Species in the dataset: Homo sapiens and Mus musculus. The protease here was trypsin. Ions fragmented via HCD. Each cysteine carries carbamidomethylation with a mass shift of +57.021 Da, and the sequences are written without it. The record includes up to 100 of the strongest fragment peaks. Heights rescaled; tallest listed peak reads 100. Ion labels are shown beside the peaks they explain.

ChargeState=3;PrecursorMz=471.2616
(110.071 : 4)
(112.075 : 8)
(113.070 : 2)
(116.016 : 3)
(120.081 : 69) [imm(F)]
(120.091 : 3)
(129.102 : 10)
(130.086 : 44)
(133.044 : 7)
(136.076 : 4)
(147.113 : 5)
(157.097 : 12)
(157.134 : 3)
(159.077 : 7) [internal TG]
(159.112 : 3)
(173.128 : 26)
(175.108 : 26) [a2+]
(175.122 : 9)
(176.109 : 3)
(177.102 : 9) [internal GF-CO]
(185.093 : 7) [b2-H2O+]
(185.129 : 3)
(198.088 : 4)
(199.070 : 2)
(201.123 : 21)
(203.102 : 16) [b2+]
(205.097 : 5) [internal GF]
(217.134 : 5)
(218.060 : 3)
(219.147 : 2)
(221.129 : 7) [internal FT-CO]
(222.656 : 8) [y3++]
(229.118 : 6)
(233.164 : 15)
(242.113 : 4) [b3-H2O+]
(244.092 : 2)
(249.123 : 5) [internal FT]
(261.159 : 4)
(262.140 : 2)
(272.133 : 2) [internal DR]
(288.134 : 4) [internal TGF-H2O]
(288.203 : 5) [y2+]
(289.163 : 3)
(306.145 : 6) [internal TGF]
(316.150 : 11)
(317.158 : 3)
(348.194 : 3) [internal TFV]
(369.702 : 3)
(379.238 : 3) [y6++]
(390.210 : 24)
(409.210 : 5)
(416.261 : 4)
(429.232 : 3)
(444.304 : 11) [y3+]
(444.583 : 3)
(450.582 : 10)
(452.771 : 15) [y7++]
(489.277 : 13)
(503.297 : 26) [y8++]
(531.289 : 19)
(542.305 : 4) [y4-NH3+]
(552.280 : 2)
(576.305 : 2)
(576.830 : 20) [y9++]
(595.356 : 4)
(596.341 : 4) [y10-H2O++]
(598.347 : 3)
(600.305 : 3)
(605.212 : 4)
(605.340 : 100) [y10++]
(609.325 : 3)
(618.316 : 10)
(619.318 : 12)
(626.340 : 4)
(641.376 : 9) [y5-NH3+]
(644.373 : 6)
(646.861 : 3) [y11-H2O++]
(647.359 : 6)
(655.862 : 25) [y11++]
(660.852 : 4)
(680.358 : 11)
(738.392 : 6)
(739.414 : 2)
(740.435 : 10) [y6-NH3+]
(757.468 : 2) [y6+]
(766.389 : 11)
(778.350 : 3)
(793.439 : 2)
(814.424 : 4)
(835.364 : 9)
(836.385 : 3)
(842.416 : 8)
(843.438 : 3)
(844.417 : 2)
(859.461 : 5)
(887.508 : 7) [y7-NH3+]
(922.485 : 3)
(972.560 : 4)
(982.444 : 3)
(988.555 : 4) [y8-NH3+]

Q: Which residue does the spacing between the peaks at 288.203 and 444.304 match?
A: The match is arginine (R): gap 156.101, residue mass 156.101.

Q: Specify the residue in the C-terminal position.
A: Residue: arginine (R).

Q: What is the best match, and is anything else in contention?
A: TTGFTFVVDRLR
Confidence in the match: 99%